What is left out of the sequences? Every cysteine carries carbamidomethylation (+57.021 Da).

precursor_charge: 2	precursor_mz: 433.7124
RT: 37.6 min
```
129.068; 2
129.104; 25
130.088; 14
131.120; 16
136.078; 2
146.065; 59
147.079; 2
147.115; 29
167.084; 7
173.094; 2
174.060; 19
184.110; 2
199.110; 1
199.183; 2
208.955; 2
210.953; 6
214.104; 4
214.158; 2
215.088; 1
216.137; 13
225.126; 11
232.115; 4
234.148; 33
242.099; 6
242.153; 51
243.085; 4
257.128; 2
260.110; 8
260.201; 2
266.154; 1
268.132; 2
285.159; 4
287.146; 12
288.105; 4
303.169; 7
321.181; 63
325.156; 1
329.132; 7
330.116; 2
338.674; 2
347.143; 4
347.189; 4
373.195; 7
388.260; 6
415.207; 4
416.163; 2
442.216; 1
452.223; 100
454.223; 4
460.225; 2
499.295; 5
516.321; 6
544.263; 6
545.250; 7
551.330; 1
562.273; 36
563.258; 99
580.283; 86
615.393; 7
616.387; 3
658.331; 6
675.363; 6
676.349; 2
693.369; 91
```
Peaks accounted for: {"y1+ +K": 147.12, "y2+ +S": 234.15, "y3+ +S": 321.18, "y4+ +M": 452.22, "y5+ +Q": 580.28, "y6+ +I": 693.37, "y6++": 347.19, "b1+ +(ac)-M": 174.06, "b2+ +I": 287.15, "b3+ +Q": 415.21, "y1-H2O+": 129.10, "y1-NH3+": 130.09, "y2-H2O+": 216.14, "y3-H2O+": 303.17, "y5-H2O+": 562.27, "y5-NH3+": 563.26, "y6-H2O+": 675.36, "y6-NH3++": 338.67, "a1+": 146.07, "int. IQ-CO": 214.16, "int. QM-CO": 232.12, "int. IQ": 242.15, "int. QM": 260.11, "int. QMS-H2O": 329.13, "int. QMS": 347.14, "int. IQM": 373.20, "int. IQMS": 460.23}
Leading candidate: (ac)-MIQMSSK (99%)
PTMs: acetylation on the N-terminus
Formula: C35H63N9O12S2
Theoretical neutral mass: 865.4038 Da
Matched intensity: 84%
Protein: Tyrosine aminotransferase (TAT, P17735)
Location: 5-11
Neutral mass: 865.410 Da

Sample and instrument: The origin of the sample is Homo sapiens. Fragmented using HCD.